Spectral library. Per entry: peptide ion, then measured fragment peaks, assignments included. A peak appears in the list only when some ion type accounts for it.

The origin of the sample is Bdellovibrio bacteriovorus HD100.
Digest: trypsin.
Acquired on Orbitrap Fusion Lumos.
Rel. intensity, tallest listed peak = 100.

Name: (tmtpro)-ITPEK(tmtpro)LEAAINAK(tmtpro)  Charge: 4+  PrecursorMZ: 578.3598
305.214 17 cleaved tag
418.299 15 b_1
451.320 42 y_1
519.346 31 b_2
522.357 25 y_2
589.375 100 b_5++
619.372 12 y_3-NH3
636.400 42 y_3
645.918 37 b_6++
710.438 35 b_7++
745.957 40 b_8++
781.476 42 b_9++
Assignment confidence: 99%

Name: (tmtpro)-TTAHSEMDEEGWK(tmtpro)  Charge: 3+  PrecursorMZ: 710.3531
110.071 41 H immonium
217.082 8 SE internal
358.206 51 b_4++
392.717 39 b_5-H2O++
401.722 61 b_5++
406.261 9 b_1
451.319 73 y_1
457.238 57 b_6-H2O++
466.243 75 b_6++
507.309 19 b_2
531.764 17 b_7++
550.352 13 a_3
560.335 7 b_3-H2O
578.346 100 b_3
580.272 19 b_8-H2O++
589.277 92 b_8++
637.398 32 y_2
644.790 8 b_9-H2O++
653.798 35 b_9++
687.410 13 a_4
694.420 69 y_3
715.405 26 b_4
718.320 15 b_10++
746.830 16 b_11++
805.453 9 y_4-H2O
823.462 27 y_4
934.492 7 y_5-H2O
952.505 17 y_5
1067.532 17 y_6
1198.575 13 y_7
Assignment confidence: 99%